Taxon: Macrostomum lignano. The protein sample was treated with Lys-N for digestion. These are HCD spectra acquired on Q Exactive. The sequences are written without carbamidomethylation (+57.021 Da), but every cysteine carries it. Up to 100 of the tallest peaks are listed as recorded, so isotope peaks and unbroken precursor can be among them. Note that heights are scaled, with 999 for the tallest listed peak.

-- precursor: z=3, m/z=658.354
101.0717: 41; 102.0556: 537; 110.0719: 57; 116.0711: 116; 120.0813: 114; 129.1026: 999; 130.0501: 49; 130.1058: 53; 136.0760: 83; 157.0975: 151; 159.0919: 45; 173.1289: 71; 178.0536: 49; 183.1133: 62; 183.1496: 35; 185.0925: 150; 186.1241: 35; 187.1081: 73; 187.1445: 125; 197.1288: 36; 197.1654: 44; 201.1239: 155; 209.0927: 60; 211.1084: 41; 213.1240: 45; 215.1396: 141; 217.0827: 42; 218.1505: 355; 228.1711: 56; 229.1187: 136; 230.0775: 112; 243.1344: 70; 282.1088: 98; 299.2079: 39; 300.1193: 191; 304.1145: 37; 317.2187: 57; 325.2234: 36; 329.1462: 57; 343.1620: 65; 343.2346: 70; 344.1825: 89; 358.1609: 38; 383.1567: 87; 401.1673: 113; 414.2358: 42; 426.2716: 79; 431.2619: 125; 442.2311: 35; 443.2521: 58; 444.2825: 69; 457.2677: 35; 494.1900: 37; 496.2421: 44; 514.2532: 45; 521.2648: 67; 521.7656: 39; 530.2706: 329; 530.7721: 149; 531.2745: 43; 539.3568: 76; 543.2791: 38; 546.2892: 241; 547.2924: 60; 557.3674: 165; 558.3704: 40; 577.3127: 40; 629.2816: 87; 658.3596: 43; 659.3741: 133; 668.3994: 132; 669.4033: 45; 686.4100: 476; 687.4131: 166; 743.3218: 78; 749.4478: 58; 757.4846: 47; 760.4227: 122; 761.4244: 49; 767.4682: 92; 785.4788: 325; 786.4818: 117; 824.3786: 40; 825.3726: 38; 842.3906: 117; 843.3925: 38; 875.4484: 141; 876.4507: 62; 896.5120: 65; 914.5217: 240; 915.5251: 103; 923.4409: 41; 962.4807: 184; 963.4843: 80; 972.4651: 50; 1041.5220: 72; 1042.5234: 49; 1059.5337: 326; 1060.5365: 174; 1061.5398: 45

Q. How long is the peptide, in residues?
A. The peptide has 18 residues.

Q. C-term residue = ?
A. Alanine, i.e. A.

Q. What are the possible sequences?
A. KTITLEVEPSDTIDNVKA
Conf.: very high

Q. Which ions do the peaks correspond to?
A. imm(E) = 102.0556; b6 = 686.4100; y2 = 218.1505; y10(2+) = 530.2706; y10 = 1059.5337; b7 = 785.4788; y5 = 546.2892; b8 = 914.5217; internal PSD = 300.1193; y9 = 962.4807; y10+i = 1060.5365; b6+i = 687.4131; b5 = 557.3674; y2-17 = 201.1239; internal PS-28 = 157.0975; internal PS = 185.0925; y10(2+)+i = 530.7721; y8 = 875.4484; internal TI = 215.1396; internal EV = 229.1187; b6-18 = 668.3994; internal TI-28 = 187.1445; y4 = 431.2619; y7 = 760.4227; b7+i = 786.4818; internal PSDT = 401.1673; internal DN = 230.0775; b8+i = 915.5251; internal PSD-18 = 282.1088; b7-18 = 767.4682; internal TLE = 344.1825; internal PSDTID = 629.2816; y9+i = 963.4843; b4-18 = 426.2716; b5-18 = 539.3568; y10-18 = 1041.5220; internal LE = 243.1344; b3 = 343.2346; b4 = 444.2825; y10-18(2+) = 521.2648; b8-18 = 896.5120; internal IDN = 343.1620; y8+i = 876.4507; y5+i = 547.2924; internal TLEV = 443.2521; internal DNV = 329.1462; y3 = 317.2187; internal VK = 228.1711; y7+i = 761.4244; y10-18+i = 1042.5234; a7 = 757.4846; b2-17 = 213.1240; b6-18+i = 669.4033; internal PSDTI = 514.2532; y10+2i = 1061.5398; y10(2+)+2i = 531.2745; y4-17 = 414.2358; internal DT = 217.0827; internal EV-18 = 211.1084; b5+i = 558.3704; y10-18(2+)+i = 521.7656; y3-18 = 299.2079; internal EVE = 358.1609; internal SDT = 304.1145; b3-18 = 325.2234; internal TI-18 = 197.1288; internal ITLE = 457.2677; internal IDNV = 442.2311

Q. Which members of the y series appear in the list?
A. y2, y3, y4, y5, y7, y8, y9 and y10.

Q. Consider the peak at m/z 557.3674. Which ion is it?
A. Identity of m/z 557.3674: b5 - the first 5 residues (KTITL), charge 1+.